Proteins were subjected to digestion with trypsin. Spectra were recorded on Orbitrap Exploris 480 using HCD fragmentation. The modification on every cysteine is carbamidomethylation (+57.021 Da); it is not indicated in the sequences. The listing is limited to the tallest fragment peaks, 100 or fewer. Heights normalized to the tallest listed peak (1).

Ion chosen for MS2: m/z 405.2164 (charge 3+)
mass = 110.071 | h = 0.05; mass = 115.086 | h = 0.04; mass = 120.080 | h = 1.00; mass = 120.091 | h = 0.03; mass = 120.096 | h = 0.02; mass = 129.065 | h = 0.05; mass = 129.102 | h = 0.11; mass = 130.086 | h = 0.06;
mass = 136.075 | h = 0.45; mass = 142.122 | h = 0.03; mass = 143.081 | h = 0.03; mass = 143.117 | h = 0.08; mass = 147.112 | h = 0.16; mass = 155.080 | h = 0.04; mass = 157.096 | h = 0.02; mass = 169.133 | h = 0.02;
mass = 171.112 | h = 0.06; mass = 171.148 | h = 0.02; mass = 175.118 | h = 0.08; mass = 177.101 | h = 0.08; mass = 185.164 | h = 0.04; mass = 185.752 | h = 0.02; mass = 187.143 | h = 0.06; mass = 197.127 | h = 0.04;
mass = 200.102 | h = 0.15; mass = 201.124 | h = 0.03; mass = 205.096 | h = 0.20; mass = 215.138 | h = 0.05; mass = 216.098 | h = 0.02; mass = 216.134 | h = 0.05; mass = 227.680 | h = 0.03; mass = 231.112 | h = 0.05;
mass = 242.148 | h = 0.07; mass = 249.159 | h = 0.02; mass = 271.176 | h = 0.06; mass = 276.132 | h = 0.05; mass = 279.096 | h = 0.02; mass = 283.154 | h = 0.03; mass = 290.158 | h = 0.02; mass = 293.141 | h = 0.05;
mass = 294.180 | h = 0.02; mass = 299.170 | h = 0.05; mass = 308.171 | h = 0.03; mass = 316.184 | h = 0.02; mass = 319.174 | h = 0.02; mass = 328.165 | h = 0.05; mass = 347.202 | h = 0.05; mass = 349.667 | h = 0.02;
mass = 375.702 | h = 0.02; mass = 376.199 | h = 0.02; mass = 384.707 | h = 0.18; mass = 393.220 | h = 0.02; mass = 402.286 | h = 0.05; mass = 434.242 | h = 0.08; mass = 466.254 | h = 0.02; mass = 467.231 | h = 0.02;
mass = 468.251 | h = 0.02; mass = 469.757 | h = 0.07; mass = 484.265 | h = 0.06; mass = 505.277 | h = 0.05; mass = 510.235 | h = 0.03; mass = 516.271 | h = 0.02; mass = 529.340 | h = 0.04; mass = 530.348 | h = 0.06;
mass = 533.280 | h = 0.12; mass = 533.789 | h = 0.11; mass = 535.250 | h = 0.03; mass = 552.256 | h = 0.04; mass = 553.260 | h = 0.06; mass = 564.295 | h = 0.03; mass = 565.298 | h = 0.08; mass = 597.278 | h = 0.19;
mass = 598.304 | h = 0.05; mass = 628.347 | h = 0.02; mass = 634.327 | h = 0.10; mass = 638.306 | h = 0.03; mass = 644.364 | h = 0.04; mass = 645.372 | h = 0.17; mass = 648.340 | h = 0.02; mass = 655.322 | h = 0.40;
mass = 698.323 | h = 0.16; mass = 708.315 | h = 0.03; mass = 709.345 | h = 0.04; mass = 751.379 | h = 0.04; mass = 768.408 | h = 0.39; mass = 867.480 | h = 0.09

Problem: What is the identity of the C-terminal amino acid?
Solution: Arginine (R)

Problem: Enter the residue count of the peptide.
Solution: It has 12 residues.

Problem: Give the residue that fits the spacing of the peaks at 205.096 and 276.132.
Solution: The step is 71.036; alanine (A) has residue mass 71.037 and matches it.

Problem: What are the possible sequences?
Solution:
  FGAAVLGNHTAR: 99%

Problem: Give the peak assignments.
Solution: 110.071 imm(H); 115.086 int(AA-28); 120.080 imm(F); 129.065 int(GA); 143.081 int(AA); 143.117 int(AV-28); 171.112 int(AV); 175.118 y1; 177.101 a2; 200.102 int(GAA); 205.096 b2; 242.148 int(AAV); 276.132 b3; 299.170 int(GAAV); 328.165 y6^2+; 347.202 y3; 375.702 y7-18^2+; 376.199 y7-17^2+; 384.707 y7^2+; 434.242 y8^2+; 466.254 y4-18; 467.231 y4-17; 469.757 y9^2+; 484.265 y4; 505.277 y10^2+; 533.789 y11^2+; 598.304 y5; 638.306 y6-17; 655.322 y6; 751.379 y7-17; 768.408 y7; 867.480 y8

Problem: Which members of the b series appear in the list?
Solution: b2 and b3.

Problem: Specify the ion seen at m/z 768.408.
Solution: Identity of m/z 768.408: y7 - the last 7 residues (LGNHTAR), charge 1+.

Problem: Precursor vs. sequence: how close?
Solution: Error in ppm: -7.4 (calculated m/z 405.2194).

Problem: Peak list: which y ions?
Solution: y1, y3, y4, y5, y6, y7, y8, y9, y10 and y11.